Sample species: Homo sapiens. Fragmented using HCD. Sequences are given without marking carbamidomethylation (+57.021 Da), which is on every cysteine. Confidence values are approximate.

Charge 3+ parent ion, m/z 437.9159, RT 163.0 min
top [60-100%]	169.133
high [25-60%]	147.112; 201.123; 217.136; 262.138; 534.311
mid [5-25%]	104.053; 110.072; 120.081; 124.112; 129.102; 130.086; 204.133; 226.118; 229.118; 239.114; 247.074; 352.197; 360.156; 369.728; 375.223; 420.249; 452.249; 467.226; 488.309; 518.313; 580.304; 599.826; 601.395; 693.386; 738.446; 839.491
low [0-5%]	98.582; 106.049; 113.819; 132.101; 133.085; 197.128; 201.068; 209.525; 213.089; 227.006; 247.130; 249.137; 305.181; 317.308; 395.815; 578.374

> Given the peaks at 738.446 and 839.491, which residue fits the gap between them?
The gap amounts to 101.045; the matching residue is threonine (T) at residue mass 101.048.

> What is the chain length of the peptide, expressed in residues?
11 residues.

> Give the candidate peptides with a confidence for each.
1) LMDLTHLILDK: 99%

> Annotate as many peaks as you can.
mz,ion
217.136,a2+
201.123,int DL-CO
534.311,y9++
262.138,y2+
147.112,y1+
129.102,y1-H2O+
130.086,y1-NH3+
375.223,y3+
369.728,y6++
247.074,int MD
110.072,immonium H
738.446,y6+
839.491,y7+
104.053,immonium M
599.826,y10++
360.156,b3+
352.197,int LTH
420.249,y7++
488.309,y4+
467.226,int DLTH
601.395,y5+
229.118,int DL
239.114,int TH

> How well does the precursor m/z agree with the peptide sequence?
theoretical_mz=437.9162; error=-0.7 ppm.

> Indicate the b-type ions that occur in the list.
b3.

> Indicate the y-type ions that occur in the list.
y1, y2, y3, y4, y5, y6, y7, y9 and y10.